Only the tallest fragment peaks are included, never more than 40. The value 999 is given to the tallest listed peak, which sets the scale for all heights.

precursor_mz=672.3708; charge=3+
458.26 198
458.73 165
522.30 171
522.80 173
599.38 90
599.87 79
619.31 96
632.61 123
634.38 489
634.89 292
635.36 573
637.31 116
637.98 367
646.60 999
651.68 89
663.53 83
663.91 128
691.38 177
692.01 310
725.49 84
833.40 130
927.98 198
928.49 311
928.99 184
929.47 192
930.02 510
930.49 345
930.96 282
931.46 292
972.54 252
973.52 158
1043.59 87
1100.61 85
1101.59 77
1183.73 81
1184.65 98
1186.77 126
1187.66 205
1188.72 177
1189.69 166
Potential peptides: {"[+304.2071]-RPEVEQPGAIPAFSGR": "good"}
Calculated mass: 2014.0921 Da | Precursor error: -0.7 ppm | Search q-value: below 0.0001 | From protein: phospholipase C (KY5_5660, A0A291QGJ5) | Taxon: Streptomyces formicae | Observed mass: 2014.091 Da | Residues whose order the peaks leave open: R1-E5, P7-G8, P11-R16
Annotated peaks: 458.26 b(5)^2, 522.30 b(6)^2, 599.38 b(8)^2, 634.38 y(6), 634.89 b(9)^2, 691.38 b(10)^2, 972.54 y(10), 973.52 y(10) M+1, 1043.59 b(6), 1100.61 y(11)

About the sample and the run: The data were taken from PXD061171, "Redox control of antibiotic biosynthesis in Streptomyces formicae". The biological material was derived from Streptomyces formicae. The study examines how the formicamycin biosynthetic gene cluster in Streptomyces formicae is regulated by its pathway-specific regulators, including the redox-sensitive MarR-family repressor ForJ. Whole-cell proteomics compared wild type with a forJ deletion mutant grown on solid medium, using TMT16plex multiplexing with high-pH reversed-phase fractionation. Biomass from SFM agar (5 days, cellophane) lysed in SDS, chloroform/methanol precipitation, trypsin digestion in SDC, TMT16plex labelling, pooled, high-pH reversed-phase fractionation, LC-MS/MS on Orbitrap Eclipse. Sample details: material: whole-cell biomass; medium: SFM agar; time: 5 days growth. The proteins were cleaved with trypsin. Spectra from Orbitrap Eclipse, fragmentation method CID. Fragment masses are of low resolution, good to about 0.5 m/z.